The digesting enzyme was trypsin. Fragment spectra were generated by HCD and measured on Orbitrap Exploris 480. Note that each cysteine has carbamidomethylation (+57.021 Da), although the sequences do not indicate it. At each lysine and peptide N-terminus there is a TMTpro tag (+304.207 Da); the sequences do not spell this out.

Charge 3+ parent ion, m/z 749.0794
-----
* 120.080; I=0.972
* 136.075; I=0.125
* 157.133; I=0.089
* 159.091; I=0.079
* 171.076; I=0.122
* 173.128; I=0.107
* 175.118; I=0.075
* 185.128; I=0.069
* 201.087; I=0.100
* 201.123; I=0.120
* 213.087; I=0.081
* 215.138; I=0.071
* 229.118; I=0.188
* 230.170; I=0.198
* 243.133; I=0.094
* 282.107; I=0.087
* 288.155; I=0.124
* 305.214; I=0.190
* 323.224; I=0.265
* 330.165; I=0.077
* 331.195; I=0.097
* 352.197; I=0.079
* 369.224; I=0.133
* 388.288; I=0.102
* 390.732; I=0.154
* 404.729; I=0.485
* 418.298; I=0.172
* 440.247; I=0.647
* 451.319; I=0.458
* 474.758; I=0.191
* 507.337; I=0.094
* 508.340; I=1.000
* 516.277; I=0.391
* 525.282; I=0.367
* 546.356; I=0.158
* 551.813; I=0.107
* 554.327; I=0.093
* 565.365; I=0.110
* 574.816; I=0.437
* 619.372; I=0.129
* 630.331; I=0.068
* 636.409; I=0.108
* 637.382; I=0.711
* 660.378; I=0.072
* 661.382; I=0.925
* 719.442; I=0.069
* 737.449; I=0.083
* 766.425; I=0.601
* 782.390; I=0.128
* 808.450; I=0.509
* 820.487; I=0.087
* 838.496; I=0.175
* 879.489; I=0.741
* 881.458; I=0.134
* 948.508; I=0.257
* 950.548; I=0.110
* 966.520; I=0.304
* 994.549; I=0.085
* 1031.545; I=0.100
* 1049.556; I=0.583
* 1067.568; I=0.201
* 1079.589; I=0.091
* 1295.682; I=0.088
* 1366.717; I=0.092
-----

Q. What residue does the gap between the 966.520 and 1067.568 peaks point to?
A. The spacing comes out at 101.048. That corresponds to threonine (T), residue mass 101.048.

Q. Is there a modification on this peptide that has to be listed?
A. No reportable modification.

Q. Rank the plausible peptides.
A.
* LQDFASTVEALEEGK (99%)

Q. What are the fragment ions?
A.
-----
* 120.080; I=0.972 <Imm-F>
* 136.075; I=0.125 <?>
* 157.133; I=0.089 <internal AL-CO>
* 159.091; I=0.079 <?>
* 171.076; I=0.122 <?>
* 173.128; I=0.107 <internal TV-CO>
* 175.118; I=0.075 <?>
* 185.128; I=0.069 <internal AL>
* 201.087; I=0.100 <internal EA>
* 201.123; I=0.120 <internal TV>
* 213.087; I=0.081 <?>
* 215.138; I=0.071 <internal LE-CO>
* 229.118; I=0.188 <internal VE>
* 230.170; I=0.198 <?>
* 243.133; I=0.094 <internal LE>
* 282.107; I=0.087 <?>
* 288.155; I=0.124 <internal STV>
* 305.214; I=0.190 <intact tag>
* 323.224; I=0.265 <?>
* 330.165; I=0.077 <internal TVE>
* 331.195; I=0.097 <?>
* 352.197; I=0.079 <?>
* 369.224; I=0.133 <?>
* 388.288; I=0.102 <?>
* 390.732; I=0.154 <?>
* 404.729; I=0.485 <?>
* 418.298; I=0.172 <b(1)+>
* 440.247; I=0.647 <?>
* 451.319; I=0.458 <y(1)+>
* 474.758; I=0.191 <?>
* 507.337; I=0.094 <?>
* 508.340; I=1.000 <y(2)+>
* 516.277; I=0.391 <?>
* 525.282; I=0.367 <?>
* 546.356; I=0.158 <b(2)+>
* 551.813; I=0.107 <?>
* 554.327; I=0.093 <?>
* 565.365; I=0.110 <?>
* 574.816; I=0.437 <?>
* 619.372; I=0.129 <y(3)-H2O+>
* 630.331; I=0.068 <?>
* 636.409; I=0.108 <?>
* 637.382; I=0.711 <y(3)+>
* 660.378; I=0.072 <?>
* 661.382; I=0.925 <b(3)+>
* 719.442; I=0.069 <?>
* 737.449; I=0.083 <?>
* 766.425; I=0.601 <y(4)+>
* 782.390; I=0.128 <?>
* 808.450; I=0.509 <b(4)+>
* 820.487; I=0.087 <?>
* 838.496; I=0.175 <?>
* 879.489; I=0.741 <b(5)+>
* 881.458; I=0.134 <?>
* 948.508; I=0.257 <b(6)-H2O+>
* 950.548; I=0.110 <y(6)+>
* 966.520; I=0.304 <b(6)+>
* 994.549; I=0.085 <?>
* 1031.545; I=0.100 <?>
* 1049.556; I=0.583 <b(7)-H2O+>
* 1067.568; I=0.201 <b(7)+>
* 1079.589; I=0.091 <y(7)+>
* 1295.682; I=0.088 <b(9)+>
* 1366.717; I=0.092 <b(10)+>
-----

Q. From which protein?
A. Myosin-11 (MYH11, P35749), residues 1380 to 1394.

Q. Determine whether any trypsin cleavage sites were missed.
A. No site was missed.

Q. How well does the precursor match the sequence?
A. The calculated m/z is 749.0784, so the error is +1.3 ppm.